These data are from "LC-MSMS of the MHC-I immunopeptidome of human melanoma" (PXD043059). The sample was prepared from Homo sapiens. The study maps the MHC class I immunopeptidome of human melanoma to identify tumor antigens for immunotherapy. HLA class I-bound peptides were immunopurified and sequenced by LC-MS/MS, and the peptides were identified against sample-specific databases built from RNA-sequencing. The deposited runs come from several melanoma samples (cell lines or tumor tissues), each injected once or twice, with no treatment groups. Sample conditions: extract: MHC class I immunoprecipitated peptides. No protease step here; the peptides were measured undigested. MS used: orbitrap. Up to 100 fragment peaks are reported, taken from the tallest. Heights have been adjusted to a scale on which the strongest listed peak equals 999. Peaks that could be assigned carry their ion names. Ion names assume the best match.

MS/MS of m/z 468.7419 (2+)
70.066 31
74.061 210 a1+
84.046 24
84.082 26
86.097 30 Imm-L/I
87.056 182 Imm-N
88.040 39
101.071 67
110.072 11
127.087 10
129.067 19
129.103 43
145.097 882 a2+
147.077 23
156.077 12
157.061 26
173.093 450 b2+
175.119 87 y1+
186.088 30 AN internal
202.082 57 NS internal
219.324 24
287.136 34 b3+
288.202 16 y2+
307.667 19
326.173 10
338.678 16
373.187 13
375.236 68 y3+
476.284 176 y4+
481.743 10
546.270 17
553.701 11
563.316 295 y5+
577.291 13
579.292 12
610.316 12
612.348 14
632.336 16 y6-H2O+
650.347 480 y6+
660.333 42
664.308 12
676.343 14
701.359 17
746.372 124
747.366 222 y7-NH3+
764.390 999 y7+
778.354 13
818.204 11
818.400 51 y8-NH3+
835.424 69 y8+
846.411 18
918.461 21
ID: TANSSTSLR (99%)
Modifications: none | Molecular formula: C36H65N13O16 | Calculated monoisotopic mass: 935.4672 Da | Error: +2.2 ppm | Bond coverage: 8 of 8 | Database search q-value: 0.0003 | Source protein: Ral GTPase-activating protein subunit beta (RALGAPB, Q86X10) | Location: 1373-1381 | Protein's organism: Homo sapiens | Neutral mass: 935.469 Da | Order not fixed by the main ion series: none